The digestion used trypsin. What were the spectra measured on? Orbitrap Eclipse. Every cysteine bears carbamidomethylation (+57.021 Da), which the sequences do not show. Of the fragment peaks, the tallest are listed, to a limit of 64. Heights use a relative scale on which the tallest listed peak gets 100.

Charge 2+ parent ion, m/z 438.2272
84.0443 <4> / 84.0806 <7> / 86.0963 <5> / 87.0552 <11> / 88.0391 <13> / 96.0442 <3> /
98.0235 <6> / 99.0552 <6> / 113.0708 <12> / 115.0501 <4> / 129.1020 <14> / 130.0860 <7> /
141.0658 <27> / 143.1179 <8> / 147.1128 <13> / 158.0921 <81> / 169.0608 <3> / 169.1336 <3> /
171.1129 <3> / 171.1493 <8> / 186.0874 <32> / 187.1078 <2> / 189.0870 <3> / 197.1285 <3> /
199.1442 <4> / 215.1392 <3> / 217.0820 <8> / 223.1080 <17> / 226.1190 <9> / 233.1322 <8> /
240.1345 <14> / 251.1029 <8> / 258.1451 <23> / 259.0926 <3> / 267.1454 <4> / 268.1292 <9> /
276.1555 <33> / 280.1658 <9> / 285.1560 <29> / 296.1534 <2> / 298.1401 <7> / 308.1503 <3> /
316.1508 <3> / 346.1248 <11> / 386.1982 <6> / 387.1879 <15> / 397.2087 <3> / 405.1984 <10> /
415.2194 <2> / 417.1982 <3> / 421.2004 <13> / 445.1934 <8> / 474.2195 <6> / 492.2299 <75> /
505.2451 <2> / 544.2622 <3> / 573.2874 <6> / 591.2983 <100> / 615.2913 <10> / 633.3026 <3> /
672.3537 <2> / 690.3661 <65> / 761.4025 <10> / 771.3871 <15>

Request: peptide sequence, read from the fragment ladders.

For the precursor at m/z 438.2272 in charge state 2+, the neutral mass is 874.440 Da.

y ladder, read from the C-terminal end, beginning with water plus a proton (19.018):
y1 147.1128: +128.0950 = K
y2 276.1555: +129.0427 = E
y3 405.1984: +129.0429 = E
y4 492.2299: +87.0315 = S
y5 591.2983: +99.0684 = V
y6 690.3661: +99.0678 = V
y7 761.4025: +71.0364 = A
MH+ exceeds the last y ion by 114.04, corresponding to N

b series, reading in from the N-terminus, initial value a proton (1.007):
b2 186.0874: +185.0801 = a gap that may be A + N, or G + Q (this step gives no order)
b3 285.1560: +99.0686 = V

NAVVSEEK matches; calculated mass 874.440 Da.

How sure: very strong
Matched peaks:
591.2983 → y5
158.0921 → a2
492.2299 → y4
690.3661 → y6
276.1555 → y2
186.0874 → b2
285.1560 → b3
258.1451 → y2-H2O
387.1879 → y3-H2O
129.1020 → y1-H2O
147.1128 → y1
346.1248 → int SEE
87.0552 → a1
761.4025 → y7
405.1984 → y3
268.1292 → b3-NH3
143.1179 → int AV-CO
217.0820 → int SE
445.1934 → int VSEE
171.1493 → int VV-CO
130.0860 → y1-NH3
84.0806 → imm K-NH3
298.1401 → int VSE-H2O
573.2874 → y5-H2O
474.2195 → y4-H2O
267.1454 → b3-H2O
199.1442 → int VV
84.0443 → imm E-H2O
259.0926 → int EE
316.1508 → int VSE
171.1129 → int AV
189.0870 → int SE-CO
169.0608 → b2-NH3
672.3537 → y6-H2O
296.1534 → y5(2+)
415.2194 → int VVSE
187.1078 → int VS